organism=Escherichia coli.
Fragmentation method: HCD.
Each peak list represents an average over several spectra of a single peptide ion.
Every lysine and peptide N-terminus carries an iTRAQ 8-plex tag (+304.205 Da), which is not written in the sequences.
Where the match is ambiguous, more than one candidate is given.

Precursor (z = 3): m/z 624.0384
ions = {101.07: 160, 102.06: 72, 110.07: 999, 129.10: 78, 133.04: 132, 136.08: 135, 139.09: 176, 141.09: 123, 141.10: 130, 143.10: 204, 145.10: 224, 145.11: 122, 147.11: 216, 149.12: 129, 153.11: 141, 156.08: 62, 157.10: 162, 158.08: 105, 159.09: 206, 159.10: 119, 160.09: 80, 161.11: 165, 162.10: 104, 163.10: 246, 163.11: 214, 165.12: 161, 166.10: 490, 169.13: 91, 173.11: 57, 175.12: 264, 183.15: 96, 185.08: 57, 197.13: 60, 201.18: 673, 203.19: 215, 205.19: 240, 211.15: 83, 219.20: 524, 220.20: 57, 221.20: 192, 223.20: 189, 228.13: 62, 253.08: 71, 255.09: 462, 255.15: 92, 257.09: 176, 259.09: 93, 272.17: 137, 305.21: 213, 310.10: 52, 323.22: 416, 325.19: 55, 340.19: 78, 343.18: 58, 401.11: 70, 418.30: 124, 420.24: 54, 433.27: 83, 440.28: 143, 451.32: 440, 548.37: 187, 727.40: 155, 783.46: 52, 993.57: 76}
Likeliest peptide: QGSVTEFLKPR [90%]
PTMs: only the fixed ones
Elemental formula: C70[13C]14H140N22[15N]2O23
Monoisotopic mass: 1869.0934 Da
Bonds covered: 3 of 10
Protein's organism: Escherichia coli
Explained peaks: 175.12 (y1); 272.17 (y2); 433.27 (b1); 255.15 (y2-NH3); 101.07 (Q immonium); 102.06 (E immonium); 305.21 (tag ion)